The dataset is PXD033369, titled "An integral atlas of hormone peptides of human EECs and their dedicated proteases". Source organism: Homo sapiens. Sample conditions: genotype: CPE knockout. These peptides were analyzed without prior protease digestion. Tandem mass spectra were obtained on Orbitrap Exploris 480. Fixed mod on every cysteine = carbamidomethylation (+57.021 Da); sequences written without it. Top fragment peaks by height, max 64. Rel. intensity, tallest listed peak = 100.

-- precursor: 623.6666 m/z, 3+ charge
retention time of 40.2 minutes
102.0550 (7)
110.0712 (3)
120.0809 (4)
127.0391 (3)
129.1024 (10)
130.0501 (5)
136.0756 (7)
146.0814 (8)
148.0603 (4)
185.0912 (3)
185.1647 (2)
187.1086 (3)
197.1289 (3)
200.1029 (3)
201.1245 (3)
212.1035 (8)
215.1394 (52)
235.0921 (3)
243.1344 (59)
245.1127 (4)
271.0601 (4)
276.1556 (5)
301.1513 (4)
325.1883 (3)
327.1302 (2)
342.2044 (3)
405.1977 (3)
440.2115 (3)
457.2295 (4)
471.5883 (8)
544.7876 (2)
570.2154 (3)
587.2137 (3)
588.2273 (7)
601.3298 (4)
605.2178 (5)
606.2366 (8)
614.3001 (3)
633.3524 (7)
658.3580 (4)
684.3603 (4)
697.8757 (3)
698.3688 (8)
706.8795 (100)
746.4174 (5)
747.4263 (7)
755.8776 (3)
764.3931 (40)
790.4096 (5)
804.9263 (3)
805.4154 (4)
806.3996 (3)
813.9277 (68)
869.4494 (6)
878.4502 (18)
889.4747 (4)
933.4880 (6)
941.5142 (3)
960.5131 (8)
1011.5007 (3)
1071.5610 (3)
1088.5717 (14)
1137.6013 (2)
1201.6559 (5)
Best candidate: LEVDPNIQAVRTQEKE
Certainty: secure
Other contenders: none close
Mods: none
Formula: C79H133N23O29
Theoretical neutral mass: 1867.9640 Da
Matched intensity: 76%
Cleavages seen: 13 of 15
Protein match: Keratin, type II cytoskeletal 8 (KRT8, P05787)
Protein positions: 78-93
Protein's organism: Homo sapiens
Neutral mass: 1867.978 Da
Assignments:
102.0550 (7) immonium E
110.0712 (3) ?
120.0809 (4) ?
127.0391 (3) ?
129.1024 (10) ?
130.0501 (5) y1-18
136.0756 (7) ?
146.0814 (8) ?
148.0603 (4) y1
185.0912 (3) ?
185.1647 (2) ?
187.1086 (3) ?
197.1289 (3) ?
200.1029 (3) internal QA
201.1245 (3) ?
212.1035 (8) internal PN
215.1394 (52) a2
235.0921 (3) ?
243.1344 (59) b2
245.1127 (4) ?
271.0601 (4) ?
276.1556 (5) y2
301.1513 (4) ?
325.1883 (3) internal PNI
327.1302 (2) internal DPN
342.2044 (3) b3
405.1977 (3) y3
440.2115 (3) internal DPNI
457.2295 (4) b4
471.5883 (8) ?
544.7876 (2) y9^2
570.2154 (3) ?
587.2137 (3) ?
588.2273 (7) ?
601.3298 (4) y10^2
605.2178 (5) ?
606.2366 (8) ?
614.3001 (3) ?
633.3524 (7) ?
658.3580 (4) y11^2
684.3603 (4) ?
697.8757 (3) y12-18^2
698.3688 (8) y12-17^2
706.8795 (100) y12^2
746.4174 (5) ?
747.4263 (7) ?
755.8776 (3) y13-17^2
764.3931 (40) y13^2
790.4096 (5) y6
804.9263 (3) y14-18^2
805.4154 (4) y14-17^2
806.3996 (3) ?
813.9277 (68) y14^2
869.4494 (6) y15-18^2
878.4502 (18) y15^2
889.4747 (4) y7
933.4880 (6) ?
941.5142 (3) ?
960.5131 (8) y8
1011.5007 (3) ?
1071.5610 (3) ?
1088.5717 (14) y9
1137.6013 (2) ?
1201.6559 (5) y10